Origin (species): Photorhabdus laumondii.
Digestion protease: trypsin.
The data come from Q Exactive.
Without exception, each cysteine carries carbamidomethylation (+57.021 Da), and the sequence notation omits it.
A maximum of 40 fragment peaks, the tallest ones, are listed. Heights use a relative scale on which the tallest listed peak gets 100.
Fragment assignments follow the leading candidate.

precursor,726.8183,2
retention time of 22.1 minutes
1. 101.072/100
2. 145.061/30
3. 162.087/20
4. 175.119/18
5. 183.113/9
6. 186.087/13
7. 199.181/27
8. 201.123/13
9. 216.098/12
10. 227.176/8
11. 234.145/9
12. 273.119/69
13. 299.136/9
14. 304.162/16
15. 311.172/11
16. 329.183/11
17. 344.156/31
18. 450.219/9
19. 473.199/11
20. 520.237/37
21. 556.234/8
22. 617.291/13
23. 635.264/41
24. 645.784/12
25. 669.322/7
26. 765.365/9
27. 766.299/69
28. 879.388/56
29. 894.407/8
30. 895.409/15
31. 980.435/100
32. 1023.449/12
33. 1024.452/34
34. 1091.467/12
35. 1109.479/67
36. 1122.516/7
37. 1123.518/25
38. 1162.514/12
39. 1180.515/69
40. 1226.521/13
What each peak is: 101.072 is imm(Q); 145.061 is b2; 175.119 is y1; 186.087 is int(GQ); 273.119 is b3; 304.162 is y2; 344.156 is b4; 473.199 is b5; 520.237 is y4; 556.234 is b6-H2O; 635.264 is y5; 645.784 is y11-H2O++; 669.322 is b7-H2O; 766.299 is y6; 879.388 is y7; 980.435 is y8; 1091.467 is y9-H2O; 1109.479 is y9; 1162.514 is y10-H2O; 1180.515 is y10
Proposed sequence: SGQAETLMDSEER - firm, 99%
Molecular formula: C56H93N17O26S
Calculated mass: 1451.6198 Da
Precursor error: +1.5 ppm
Matched intensity: 74%
Protein's organism: Photorhabdus laumondii
Measured neutral mass: 1451.622 Da